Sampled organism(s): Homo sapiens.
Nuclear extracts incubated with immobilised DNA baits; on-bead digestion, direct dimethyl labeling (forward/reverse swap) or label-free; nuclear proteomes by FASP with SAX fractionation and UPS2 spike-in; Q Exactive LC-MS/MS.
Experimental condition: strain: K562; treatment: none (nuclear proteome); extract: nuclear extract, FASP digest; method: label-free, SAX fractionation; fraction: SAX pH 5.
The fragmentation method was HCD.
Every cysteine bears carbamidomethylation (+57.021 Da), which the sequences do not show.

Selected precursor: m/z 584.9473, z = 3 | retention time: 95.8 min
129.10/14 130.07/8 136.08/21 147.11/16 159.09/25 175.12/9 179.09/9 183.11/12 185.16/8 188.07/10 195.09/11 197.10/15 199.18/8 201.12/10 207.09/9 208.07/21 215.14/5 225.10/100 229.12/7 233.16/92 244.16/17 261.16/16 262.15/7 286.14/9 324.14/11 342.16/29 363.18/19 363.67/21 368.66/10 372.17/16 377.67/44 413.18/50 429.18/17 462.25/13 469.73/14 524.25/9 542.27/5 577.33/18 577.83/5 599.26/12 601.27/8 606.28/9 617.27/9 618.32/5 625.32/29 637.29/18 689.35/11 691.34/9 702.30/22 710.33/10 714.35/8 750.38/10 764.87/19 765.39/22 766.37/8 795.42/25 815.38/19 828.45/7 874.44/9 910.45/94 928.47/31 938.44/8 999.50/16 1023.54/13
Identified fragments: 342.16: y2 | 429.18: y3 | 542.27: y4 | 702.30: y5 | 815.38: y6 | 928.47: y7 | 999.50: y8 | 691.34: y12²⁺ | 764.87: y13²⁺ | 225.10: b2 | 372.17: b3 | 617.27: b6 | 377.67: b7²⁺ | 413.18: b8²⁺ | 938.44: b9 | 469.73: b9²⁺ | 606.28: b11²⁺ | 324.14: y2-H2O | 910.45: y7-H2O | 207.09: b2-H2O | 599.26: b6-H2O | 368.66: b7-H2O²⁺ | 197.10: a2 | 183.11: int. IS-H2O | 201.12: int. IS | 159.09: W immonium
Possible peptides:
* SHFASSHALICISHW - 99%
Monoisotopic mass: 1751.8202 Da; Error: -0.1 ppm; Cleavages seen: 10 of 14; Source protein: DNA-dependent protein kinase catalytic subunit (PRKDC, P78527); Residues: 3902-3916; Protein's organism: Homo sapiens; Precursor neutral mass: 1751.820 Da